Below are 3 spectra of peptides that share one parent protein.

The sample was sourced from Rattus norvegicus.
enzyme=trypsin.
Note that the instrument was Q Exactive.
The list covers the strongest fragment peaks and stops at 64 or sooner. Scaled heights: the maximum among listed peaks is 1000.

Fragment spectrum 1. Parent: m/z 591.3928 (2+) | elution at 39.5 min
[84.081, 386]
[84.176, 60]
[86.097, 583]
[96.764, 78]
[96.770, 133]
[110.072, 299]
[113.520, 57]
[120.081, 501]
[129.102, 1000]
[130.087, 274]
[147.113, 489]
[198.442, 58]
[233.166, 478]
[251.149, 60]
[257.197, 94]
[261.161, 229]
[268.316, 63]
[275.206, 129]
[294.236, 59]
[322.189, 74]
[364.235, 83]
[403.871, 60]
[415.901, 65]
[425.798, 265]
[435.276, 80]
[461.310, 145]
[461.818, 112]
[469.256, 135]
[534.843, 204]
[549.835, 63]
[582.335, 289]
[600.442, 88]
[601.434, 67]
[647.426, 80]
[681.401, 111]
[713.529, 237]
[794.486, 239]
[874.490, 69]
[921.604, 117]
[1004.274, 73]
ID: IFAHLIVLKK
Reliability: confident
Not ruled out: none
Labelled peaks:
- 147.113: y1
- 275.206: y2
- 600.442: y5
- 713.529: y6
- 425.798: y7^2
- 461.310: y8^2
- 534.843: y9^2
- 261.161: b2
- 469.256: b4
- 582.335: b5
- 794.486: b7
- 129.102: y1-H2O
- 130.087: y1-NH3
- 257.197: y2-H2O
- 233.166: a2
- 251.149: int HL
- 322.189: int AHL
- 364.235: int HLI
- 84.081: immonium K-NH3
- 86.097: immonium L/I
- 110.072: immonium H
- 120.081: immonium F

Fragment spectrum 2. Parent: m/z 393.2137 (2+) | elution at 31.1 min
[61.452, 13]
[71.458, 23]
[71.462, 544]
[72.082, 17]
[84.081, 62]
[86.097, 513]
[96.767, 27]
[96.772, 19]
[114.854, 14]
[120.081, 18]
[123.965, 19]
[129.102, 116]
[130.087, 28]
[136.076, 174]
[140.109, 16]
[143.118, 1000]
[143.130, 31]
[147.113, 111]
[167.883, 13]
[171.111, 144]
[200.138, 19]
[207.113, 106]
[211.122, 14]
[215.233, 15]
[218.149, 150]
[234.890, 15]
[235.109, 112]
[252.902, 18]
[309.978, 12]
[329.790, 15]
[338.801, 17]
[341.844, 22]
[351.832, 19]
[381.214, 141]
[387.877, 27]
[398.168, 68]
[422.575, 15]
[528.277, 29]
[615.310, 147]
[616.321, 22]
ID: GLSFYAK
Reliability: confident
Not ruled out: none
Labelled peaks:
- 147.113: y1
- 218.149: y2
- 381.214: y3
- 528.277: y4
- 615.310: y5
- 171.111: b2
- 129.102: y1-H2O
- 130.087: y1-NH3
- 200.138: y2-H2O
- 143.118: a2
- 207.113: int SF-CO
- 235.109: int SF
- 398.168: int SFY
- 84.081: immonium K-NH3
- 86.097: immonium L/I
- 120.081: immonium F
- 136.076: immonium Y

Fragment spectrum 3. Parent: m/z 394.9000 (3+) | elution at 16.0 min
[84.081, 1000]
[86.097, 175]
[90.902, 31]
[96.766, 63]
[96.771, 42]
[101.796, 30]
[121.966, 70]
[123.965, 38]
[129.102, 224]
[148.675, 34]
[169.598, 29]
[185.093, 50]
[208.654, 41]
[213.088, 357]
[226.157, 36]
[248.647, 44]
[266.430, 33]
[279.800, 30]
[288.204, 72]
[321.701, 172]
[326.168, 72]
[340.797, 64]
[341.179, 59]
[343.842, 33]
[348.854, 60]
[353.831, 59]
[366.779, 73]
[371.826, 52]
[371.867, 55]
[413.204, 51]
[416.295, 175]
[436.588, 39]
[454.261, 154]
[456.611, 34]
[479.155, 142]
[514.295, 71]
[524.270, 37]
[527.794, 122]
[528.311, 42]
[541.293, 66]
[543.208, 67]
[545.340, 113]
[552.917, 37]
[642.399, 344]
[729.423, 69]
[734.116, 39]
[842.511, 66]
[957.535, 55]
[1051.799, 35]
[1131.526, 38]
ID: KPDLSPELRK
Reliability: confident
Not ruled out: none
Labelled peaks:
- 416.295: y3
- 208.654: y3^2
- 545.340: y4
- 642.399: y5
- 321.701: y5^2
- 729.423: y6
- 842.511: y7
- 957.535: y8
- 527.794: y9^2
- 226.157: b2
- 341.179: b3
- 454.261: b4
- 541.293: b5
- 129.102: y1-H2O
- 528.311: y4-NH3
- 524.270: b5-NH3
- 326.168: int PDL
- 413.204: int PDLS
- 84.081: immonium K-NH3
- 86.097: immonium L/I

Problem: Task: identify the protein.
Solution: Alpha-1-acid glycoprotein (Orm1, P02764).

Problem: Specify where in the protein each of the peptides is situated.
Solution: IFAHLIVLKK (116-125), GLSFYAK (141-147), KPDLSPELRK (148-157).

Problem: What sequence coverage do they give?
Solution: 27 of its 205 residues (13%).